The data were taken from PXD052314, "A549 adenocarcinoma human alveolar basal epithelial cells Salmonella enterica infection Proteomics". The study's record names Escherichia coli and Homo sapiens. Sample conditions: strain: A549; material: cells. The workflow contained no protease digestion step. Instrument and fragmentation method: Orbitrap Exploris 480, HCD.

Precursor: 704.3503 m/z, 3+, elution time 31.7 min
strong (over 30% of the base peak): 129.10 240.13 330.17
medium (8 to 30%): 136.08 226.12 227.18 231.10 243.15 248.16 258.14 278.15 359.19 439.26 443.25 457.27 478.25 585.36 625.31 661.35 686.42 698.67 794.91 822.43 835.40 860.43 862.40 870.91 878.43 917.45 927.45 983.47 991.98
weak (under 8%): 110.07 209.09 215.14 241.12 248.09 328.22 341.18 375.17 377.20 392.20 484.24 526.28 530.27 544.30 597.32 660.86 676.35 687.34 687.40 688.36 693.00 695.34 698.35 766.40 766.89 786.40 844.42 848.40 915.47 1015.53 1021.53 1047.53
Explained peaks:
278.15,y2 +KM
392.20,y3 +N
835.40,y15^2
870.91,y16^2 +A
927.45,y17^2 +L
991.98,y18^2 +E
258.14,b2 +KE
660.86,b12^2
766.40,b14^2 +PN
794.91,b15^2 +G
860.43,b16^2 +M
917.45,b17^2 +N
375.17,y3-NH3
862.40,y16-NH3^2
983.47,y18-NH3^2
240.13,b2-H2O
241.12,b2-NH3
786.40,b15-NH3^2
698.35,p-H2O^3
698.67,p-NH3^3
136.08,imm. Y
ID: KELAQTTRTAYGPNGMNKM
Est. probability: 99%
Molecular formula: C88H147N27O29S2
Calculated mass: 2110.0299 Da
Error: -0.4 ppm
Share of listed intensity explained: 33%
Source protein: T-complex protein 1 subunit theta (CCT8, P50990)
Protein positions: 37-55
Species: Homo sapiens
Measured neutral mass: 2110.029 Da
Order not fixed by the main ion series: Q5-G12, P13-N14, K18-M19